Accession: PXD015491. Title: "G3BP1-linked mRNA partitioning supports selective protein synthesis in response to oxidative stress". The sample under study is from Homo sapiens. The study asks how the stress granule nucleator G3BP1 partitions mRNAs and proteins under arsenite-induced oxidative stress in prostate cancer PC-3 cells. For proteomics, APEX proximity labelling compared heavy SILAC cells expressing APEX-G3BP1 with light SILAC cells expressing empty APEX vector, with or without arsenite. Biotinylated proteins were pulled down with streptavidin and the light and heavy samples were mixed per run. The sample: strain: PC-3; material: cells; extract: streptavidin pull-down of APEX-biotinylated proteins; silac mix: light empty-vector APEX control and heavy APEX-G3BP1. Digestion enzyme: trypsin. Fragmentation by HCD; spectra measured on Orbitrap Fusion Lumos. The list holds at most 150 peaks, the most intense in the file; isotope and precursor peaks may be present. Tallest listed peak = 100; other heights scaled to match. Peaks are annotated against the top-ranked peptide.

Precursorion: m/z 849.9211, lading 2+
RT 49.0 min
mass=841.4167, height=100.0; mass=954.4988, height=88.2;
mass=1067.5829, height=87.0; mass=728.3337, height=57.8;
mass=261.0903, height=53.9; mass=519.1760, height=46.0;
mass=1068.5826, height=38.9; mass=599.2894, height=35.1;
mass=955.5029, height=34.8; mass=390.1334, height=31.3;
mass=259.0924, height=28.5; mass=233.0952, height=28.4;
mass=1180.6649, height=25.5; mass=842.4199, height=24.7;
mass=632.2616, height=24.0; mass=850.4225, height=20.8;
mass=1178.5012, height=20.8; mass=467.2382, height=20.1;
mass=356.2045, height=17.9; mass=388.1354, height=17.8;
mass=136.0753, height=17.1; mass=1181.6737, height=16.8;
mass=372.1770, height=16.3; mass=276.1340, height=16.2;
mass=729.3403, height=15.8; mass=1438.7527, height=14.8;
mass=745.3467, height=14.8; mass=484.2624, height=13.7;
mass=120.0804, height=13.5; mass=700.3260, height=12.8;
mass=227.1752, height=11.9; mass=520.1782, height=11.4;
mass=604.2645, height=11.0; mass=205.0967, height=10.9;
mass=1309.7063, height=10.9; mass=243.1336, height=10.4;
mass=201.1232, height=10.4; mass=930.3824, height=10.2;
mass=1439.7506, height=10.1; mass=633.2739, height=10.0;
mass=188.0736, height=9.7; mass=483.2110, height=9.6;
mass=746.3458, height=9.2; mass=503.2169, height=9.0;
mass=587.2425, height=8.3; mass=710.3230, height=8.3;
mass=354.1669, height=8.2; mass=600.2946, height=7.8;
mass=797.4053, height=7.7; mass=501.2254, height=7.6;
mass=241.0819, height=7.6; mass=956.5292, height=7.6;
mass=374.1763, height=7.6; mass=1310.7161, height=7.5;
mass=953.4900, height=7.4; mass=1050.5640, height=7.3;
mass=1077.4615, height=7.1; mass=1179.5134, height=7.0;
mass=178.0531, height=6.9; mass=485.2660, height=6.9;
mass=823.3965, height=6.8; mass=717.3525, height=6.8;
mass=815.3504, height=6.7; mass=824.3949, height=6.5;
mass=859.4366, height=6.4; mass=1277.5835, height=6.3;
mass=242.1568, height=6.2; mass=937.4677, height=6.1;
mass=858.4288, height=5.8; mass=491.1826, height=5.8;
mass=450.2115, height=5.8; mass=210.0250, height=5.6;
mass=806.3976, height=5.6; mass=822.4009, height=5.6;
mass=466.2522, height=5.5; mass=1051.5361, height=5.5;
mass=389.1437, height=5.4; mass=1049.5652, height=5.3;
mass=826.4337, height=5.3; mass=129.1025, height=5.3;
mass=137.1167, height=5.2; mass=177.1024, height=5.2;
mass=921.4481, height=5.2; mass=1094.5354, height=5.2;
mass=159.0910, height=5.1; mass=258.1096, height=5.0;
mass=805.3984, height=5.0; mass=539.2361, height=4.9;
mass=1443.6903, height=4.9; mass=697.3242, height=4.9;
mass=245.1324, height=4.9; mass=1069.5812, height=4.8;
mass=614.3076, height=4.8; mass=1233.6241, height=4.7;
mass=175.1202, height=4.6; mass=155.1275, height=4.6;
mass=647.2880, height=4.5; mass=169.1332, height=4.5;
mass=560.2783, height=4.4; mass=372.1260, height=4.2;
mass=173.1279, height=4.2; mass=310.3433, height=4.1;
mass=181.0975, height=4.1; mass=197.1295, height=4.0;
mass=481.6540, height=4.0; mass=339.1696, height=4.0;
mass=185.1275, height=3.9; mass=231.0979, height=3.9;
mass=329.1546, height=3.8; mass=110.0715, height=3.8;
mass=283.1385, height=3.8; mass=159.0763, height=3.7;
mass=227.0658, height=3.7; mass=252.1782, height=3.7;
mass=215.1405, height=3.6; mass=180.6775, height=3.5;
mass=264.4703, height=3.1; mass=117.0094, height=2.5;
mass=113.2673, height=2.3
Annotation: [(155.13, "y1"), (242.16, "y2"), (356.20, "y3"), (484.26, "y4"), (599.29, "y5"), (728.33, "y6"), (841.42, "y7"), (954.50, "y8"), (1067.58, "y9"), (1180.66, "y10"), (1309.71, "y11"), (1438.75, "y12"), (261.09, "b2"), (390.13, "b3"), (519.18, "b4"), (632.26, "b5"), (745.35, "b6"), (858.43, "b7"), (137.12, "y1-H2O"), (466.25, "y4-H2O"), (467.24, "y4-NH3"), (710.32, "y6-H2O"), (823.40, "y7-H2O"), (937.47, "y8-NH3"), (1049.57, "y9-H2O"), (1050.56, "y9-NH3"), (372.13, "b3-H2O"), (953.49, "b8-H2O"), (233.10, "a2"), (491.18, "a4"), (604.26, "a5"), (717.35, "a6"), (215.14, "internal EI-CO"), (227.18, "internal IL"), (231.10, "internal EE-CO"), (241.08, "internal EE-H2O"), (243.13, "internal EI"), (259.09, "internal EE"), (354.17, "internal EEI-H2O"), (372.18, "internal EEI"), (388.14, "internal EEE"), (485.27, "y4 isotope"), (520.18, "b4 isotope"), (600.29, "y5 isotope"), (729.34, "y6 isotope"), (746.35, "b6 isotope"), (824.39, "y7-H2O isotope"), (842.42, "y7 isotope"), (859.44, "b7 isotope"), (955.50, "y8 isotope"), (1068.58, "y9 isotope"), (1069.58, "y9 2nd isotope"), (1181.67, "y10 isotope"), (1310.72, "y11 isotope"), (1439.75, "y12 isotope")]
Matches:
#1 MEEEILLLEDQNSK[Label:13C(6)15N(2)]	99%
Chemical formula: C65[13C]6H119N15[15N]2O28S | Intensity explained: 72% | Cleavages seen: 12 of 13 | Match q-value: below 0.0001 | From protein: Myosin-10 (MYH10, P35580) | Protein positions: 983-996 | Species: Homo sapiens